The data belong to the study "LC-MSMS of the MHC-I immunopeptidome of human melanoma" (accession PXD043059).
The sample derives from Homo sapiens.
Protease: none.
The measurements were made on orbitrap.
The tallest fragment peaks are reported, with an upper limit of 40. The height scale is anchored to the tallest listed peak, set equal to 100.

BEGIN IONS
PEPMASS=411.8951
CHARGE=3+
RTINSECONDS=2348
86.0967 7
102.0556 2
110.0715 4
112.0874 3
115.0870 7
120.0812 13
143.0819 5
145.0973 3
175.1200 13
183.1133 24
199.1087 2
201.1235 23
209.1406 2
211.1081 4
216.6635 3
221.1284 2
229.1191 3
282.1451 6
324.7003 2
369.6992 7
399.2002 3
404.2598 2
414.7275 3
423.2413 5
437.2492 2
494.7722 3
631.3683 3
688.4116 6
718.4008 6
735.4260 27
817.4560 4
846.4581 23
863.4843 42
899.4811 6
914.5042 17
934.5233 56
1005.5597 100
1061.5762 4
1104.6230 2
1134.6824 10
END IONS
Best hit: EVAAQSGFIRR (very strong)
Mods: none
Chemical formula: C53H88N18O16
Theoretical neutral mass: 1232.6626 Da
Matched intensity: 77%
Bond coverage: 7 of 10
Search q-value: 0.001
From protein: Long-chain-fatty-acid--CoA ligase ACSBG1 (ACSBG1, Q96GR2)
Protein positions: 388-398
Taxon: Homo sapiens
Observed mass: 1232.663 Da
Residues whose order the peaks leave open: G7-R10
Fragment matches:
- y1, 175.1200
- y5 2+, 324.7003
- y6, 735.4260
- y7, 863.4843
- y8, 934.5233
- y9, 1005.5597
- y10, 1104.6230
- b2, 229.1191
- y5-NH3, 631.3683
- y6-NH3, 718.4008
- y7-NH3, 846.4581
- y7-H2O 2+, 423.2413
- y9-NH3 2+, 494.7722
- b2-H2O, 211.1081
- b3-H2O, 282.1451
- a1, 102.0556
- a2, 201.1235
- AA-CO internal, 115.0870
- AA internal, 143.0819
- imm(L/I), 86.0967
- imm(R-NH3), 112.0874
- imm(F), 120.0812